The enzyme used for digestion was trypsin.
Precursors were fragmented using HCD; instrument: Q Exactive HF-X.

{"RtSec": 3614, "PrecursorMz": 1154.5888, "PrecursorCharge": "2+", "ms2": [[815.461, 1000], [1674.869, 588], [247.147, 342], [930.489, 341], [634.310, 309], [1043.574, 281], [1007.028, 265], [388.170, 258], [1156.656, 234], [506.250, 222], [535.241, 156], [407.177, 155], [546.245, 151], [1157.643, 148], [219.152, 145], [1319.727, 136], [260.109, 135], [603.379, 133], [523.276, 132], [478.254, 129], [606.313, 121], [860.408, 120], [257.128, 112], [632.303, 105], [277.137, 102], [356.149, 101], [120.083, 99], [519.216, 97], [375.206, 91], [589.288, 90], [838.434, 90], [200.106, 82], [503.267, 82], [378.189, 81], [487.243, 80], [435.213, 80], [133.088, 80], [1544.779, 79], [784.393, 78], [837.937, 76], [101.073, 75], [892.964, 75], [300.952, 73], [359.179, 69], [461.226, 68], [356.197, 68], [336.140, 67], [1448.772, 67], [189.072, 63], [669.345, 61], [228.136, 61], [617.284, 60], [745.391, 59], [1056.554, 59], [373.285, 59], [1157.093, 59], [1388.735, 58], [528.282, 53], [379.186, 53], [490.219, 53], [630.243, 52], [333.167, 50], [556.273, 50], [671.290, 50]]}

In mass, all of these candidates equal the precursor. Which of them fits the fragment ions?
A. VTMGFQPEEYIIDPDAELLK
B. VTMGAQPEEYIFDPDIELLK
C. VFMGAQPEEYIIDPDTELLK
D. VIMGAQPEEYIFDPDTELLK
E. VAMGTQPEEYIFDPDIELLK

C. b and y ions matched to peaks: 1 for A, 1 for B, 16 for C, 4 for D and 2 for E.

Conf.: 99%
Explained peaks:
101.07 → Imm-Q
120.08 → Imm-F
189.07 → MG internal
200.11 → AQ internal
219.15 → a2
247.15 → b2
257.13 → GAQ internal
260.11 → MGA internal
336.14 → FMG internal
356.15 → PEE internal
373.29 → y3
378.19 → b3
388.17 → MGAQ internal
407.18 → FMGA internal
435.21 → b4
478.25 → a5
506.25 → b5
519.22 → PEEY internal
603.38 → y5
606.31 → a6
617.28 → b6-NH3
632.30 → PEEYI internal
634.31 → b6
745.39 → PEEYII internal
815.46 → y7
837.94 → y14²⁺
838.43 → y14²⁺ iso1
860.41 → b8
892.96 → y15-H2O²⁺
930.49 → y8
1043.57 → y9
1156.66 → y10
1319.73 → y11
1448.77 → y12
1674.87 → y14